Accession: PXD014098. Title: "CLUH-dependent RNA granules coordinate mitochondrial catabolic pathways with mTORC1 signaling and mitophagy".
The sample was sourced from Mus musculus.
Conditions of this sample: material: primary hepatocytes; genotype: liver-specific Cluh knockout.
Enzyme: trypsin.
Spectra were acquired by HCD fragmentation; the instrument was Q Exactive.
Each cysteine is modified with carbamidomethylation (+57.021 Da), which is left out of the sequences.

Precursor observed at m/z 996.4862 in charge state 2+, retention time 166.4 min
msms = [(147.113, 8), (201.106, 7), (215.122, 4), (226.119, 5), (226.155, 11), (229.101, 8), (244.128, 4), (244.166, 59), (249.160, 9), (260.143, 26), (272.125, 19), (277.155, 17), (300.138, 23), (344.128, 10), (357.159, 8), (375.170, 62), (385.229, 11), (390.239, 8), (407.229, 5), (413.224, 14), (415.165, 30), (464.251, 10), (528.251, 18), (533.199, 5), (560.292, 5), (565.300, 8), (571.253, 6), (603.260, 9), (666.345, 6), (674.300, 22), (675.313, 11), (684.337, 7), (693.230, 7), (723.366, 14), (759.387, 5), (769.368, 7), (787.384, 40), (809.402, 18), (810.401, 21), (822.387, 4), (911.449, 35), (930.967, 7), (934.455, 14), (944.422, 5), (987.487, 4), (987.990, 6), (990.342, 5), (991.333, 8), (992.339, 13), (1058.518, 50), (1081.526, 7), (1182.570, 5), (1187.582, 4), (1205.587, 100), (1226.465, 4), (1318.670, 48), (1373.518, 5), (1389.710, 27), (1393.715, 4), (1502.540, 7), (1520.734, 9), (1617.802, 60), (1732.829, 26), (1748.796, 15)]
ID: MKDPMAIFFTSGTTGYPK, firm
Modified residues: none
Formula: C91H138N20O26S2
Theoretical neutral mass: 1990.9533 Da
Precursor mass error: +2.3 ppm
Matched intensity: 82%
From protein: Acyl-coenzyme A synthetase ACSM1, mitochondrial (Acsm1, Q91VA0)
Residues: 213-230
Organism: Mus musculus
Precursor neutral mass: 1990.958 Da
Residues the ladder does not order: P4-M5
Annotated peaks:
ion	m/z
y1	147.113
internal-PM-CO	201.106
y2-H2O	226.155
internal-PM	229.101
internal-KD	244.128
y2	244.166
b2	260.143
internal-PMA	300.138
internal-DPM	344.128
b3-H2O	357.159
b3	375.170
y3	407.229
internal-PMAI	413.224
internal-DPMA	415.165
y4	464.251
internal-PMAIF	560.292
y5	565.300
b5	603.260
y6	666.345
b6	674.300
y7	723.366
a7	759.387
b7-H2O	769.368
b7	787.384
y15^2	809.402
y8	810.401
y9	911.449
y17^2	930.967
b8	934.455
p-H2O^2	987.487
p-H2O^2 iso1	987.990
y10	1058.518
b9	1081.526
b10	1182.570
y11-H2O	1187.582
y11	1205.587
y12	1318.670
y13	1389.710
y15	1617.802
y16	1732.829
b16	1748.796